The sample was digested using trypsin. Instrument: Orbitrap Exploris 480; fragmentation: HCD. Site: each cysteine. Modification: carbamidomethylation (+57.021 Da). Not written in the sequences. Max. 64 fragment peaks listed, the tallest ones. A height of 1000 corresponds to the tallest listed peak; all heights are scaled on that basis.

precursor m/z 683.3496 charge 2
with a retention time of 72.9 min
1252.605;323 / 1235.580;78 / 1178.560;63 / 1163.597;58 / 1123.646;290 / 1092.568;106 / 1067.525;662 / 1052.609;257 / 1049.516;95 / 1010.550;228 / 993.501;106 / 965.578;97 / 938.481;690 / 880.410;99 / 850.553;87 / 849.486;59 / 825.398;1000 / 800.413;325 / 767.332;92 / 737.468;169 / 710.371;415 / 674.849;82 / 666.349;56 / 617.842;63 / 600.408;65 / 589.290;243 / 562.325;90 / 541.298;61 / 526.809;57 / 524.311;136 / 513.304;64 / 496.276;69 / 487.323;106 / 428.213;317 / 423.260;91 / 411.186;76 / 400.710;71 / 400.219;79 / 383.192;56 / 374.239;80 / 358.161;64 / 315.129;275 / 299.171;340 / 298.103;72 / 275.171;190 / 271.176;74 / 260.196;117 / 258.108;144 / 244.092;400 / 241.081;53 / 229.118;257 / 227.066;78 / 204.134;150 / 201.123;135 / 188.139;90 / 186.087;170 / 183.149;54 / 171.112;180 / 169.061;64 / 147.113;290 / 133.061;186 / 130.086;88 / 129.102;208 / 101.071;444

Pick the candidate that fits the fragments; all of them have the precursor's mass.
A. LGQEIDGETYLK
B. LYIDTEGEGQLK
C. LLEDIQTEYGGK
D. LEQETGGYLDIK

A: LGQEIDGETYLK. Matching b and y ions: 13 for A, 3 for B, 3 for C and 3 for D.

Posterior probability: 0.95
Peak assignments: [(147.113, "y1"), (260.196, "y2"), (423.260, "y3"), (524.311, "y4"), (710.371, "y6"), (825.398, "y7"), (938.481, "y8"), (1067.525, "y9"), (1252.605, "y11"), (171.112, "b2"), (299.171, "b3"), (428.213, "b4"), (541.298, "b5"), (129.102, "y1-18"), (130.086, "y1-17"), (1049.516, "y9-18"), (1178.560, "y10-17"), (589.290, "y10-18^2+"), (1235.580, "y11-17"), (411.186, "b4-17"), (271.176, "a3"), (400.219, "a4"), (513.304, "a5"), (186.087, "int(GQ)"), (201.123, "int(ID-28)"), (229.118, "int(ID)"), (258.108, "int(QE)"), (315.129, "int(GQE)"), (358.161, "int(EID)"), (101.071, "immonium Q")]